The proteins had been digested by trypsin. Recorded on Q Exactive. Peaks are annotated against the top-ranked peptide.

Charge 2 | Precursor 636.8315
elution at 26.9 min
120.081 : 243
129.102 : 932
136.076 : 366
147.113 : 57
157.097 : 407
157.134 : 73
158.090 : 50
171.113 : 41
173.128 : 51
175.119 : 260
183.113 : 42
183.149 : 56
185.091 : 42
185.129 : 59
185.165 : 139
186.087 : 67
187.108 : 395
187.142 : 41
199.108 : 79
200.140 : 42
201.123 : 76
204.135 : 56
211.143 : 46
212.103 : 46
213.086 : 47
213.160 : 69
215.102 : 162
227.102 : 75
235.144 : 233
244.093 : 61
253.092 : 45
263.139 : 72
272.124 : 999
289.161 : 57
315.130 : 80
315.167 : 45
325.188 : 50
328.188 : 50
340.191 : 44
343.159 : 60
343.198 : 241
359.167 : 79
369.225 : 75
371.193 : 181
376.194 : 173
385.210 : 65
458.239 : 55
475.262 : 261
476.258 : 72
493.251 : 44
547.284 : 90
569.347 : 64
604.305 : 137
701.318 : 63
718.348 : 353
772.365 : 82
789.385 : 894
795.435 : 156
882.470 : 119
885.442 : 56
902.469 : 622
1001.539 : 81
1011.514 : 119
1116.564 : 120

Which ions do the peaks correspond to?
  175.12 y1
  289.16 y2
  376.19 y3
  475.26 y4
  604.31 y5
  718.35 y6
  789.39 y7
  902.47 y8
  1001.54 y9
  1116.56 y10
  157.10 b2
  272.12 b3
  371.19 b4
  158.09 y1-17
  359.17 y3-17
  458.24 y4-17
  701.32 y6-17
  772.37 y7-17
  885.44 y8-17
  129.10 a2
  343.20 a4
  157.13 internal IA-28
  185.13 internal IA
  185.17 internal VI-28
  186.09 internal AN
  187.11 internal VS
  213.16 internal VI
  215.10 internal VD
  244.09 internal NE
  315.13 internal ANE
  328.19 internal DVI
  343.16 internal NEV

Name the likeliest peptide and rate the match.
GVDVIANEVSNR (0.99)

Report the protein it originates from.
Heat shock protein 70 (CC77DRAFT_1041439, A0A177DHZ7, Alternaria alternata), residues 22 to 33 (shared; other genes: 1).

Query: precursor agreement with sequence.
The theoretical m/z is 636.8308, which gives an error of +1.2 ppm.

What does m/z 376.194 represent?
At m/z 376.194: y3, corresponding to the last 3 residues (SNR), charge 1+.